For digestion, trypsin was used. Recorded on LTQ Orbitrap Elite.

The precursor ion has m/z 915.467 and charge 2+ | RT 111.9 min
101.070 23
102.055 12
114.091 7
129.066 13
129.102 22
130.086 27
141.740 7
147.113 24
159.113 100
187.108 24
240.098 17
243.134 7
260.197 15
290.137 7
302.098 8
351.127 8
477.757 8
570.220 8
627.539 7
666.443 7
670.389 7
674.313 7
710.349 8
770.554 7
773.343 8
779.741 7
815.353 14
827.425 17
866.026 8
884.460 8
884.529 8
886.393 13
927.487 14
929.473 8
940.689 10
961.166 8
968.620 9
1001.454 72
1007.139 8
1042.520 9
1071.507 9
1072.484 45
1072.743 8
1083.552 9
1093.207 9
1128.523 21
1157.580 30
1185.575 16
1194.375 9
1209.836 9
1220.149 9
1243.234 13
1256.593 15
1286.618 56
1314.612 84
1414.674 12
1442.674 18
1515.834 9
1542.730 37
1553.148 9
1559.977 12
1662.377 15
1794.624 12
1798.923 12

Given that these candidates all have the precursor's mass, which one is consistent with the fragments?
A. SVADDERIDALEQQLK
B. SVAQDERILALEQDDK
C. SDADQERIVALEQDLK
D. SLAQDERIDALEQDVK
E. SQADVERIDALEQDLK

(A)
The number of matched b and y ions is 9 for A, 2 for B, 2 for C, 1 for D and 2 for E.

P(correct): 0.99
Fragment matches: {"y(1) +K": 147.113, "y(2) +L": 260.197, "b(2) +SV": 187.108, "b(7)": 773.343, "b(9) +ID": 1001.454, "b(10) +A": 1072.484, "b(11) +L": 1185.575, "b(12) +E": 1314.612, "b(13) +Q": 1442.674, "y(1)-H2O": 129.102, "y(1)-NH3": 130.086, "y(8)-NH3": 927.487, "a(2)": 159.113, "a(11)": 1157.580, "a(12)": 1286.618, "a(13)": 1414.674, "LE internal": 243.134, "ADD internal": 302.098, "Imm-Q": 101.070, "Imm-E": 102.055}